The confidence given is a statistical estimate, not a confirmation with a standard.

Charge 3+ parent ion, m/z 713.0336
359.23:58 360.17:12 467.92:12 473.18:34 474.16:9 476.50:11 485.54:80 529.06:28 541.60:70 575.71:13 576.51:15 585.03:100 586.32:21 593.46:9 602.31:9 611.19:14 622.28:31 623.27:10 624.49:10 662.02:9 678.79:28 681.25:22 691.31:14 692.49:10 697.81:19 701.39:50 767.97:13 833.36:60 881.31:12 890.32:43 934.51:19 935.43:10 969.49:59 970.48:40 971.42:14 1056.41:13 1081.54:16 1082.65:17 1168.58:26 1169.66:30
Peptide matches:
1. (+229.16)-SSFASPQFSPGTQLNPSR	highly likely
PTMs: a TMT 6/10/11-plex tag on the N-terminus
Elemental formula: C91[13C]4H146N25[15N]O30
Calculated mass: 2136.0803 Da
Precursor error: -0.6 ppm
Share of listed intensity explained: 68%
Bonds covered: 8 of 17
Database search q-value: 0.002
From protein: USP6 N-terminal-like protein (USP6NL, Q92738)
Position in protein: 651-668
Species: Homo sapiens
Order not shown by the fragments: S1-A4, S5-Q7, P10-G11, T12-Q13, P16-R18
Fragment annotation:
359.23 58 y3
360.17 12 y3 13C
467.92 12 b7^2
473.18 34 y4
474.16 9 y4 13C
476.50 11 ?
485.54 80 y9^2
529.06 28 y10^2
541.60 70 ?
575.71 13 ?
576.51 15 ?
585.03 100 b9^2
586.32 21 y5
593.46 9 y11-H2O^2
602.31 9 y11^2
611.19 14 ?
622.28 31 b4
623.27 10 b4 13C
624.49 10 b10-H2O^2
662.02 9 b11^2
678.79 28 ?
681.25 22 ?
691.31 14 b5-H2O
692.49 10 ?
697.81 19 ?
701.39 50 ?
767.97 13 ?
833.36 60 b14^2
881.31 12 ?
890.32 43 b15^2
934.51 19 b7
935.43 10 b7 13C
969.49 59 y9
970.48 40 y9 13C
971.42 14 ?
1056.41 13 y10
1081.54 16 b8
1082.65 17 ?
1168.58 26 b9
1169.66 30 ?

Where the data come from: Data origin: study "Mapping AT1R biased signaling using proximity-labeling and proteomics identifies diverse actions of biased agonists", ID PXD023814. Source species: Homo sapiens. The peptides come from proteins digested with trypsin. Ions fragmented via CID. Fragment tolerance: 0.5 m/z.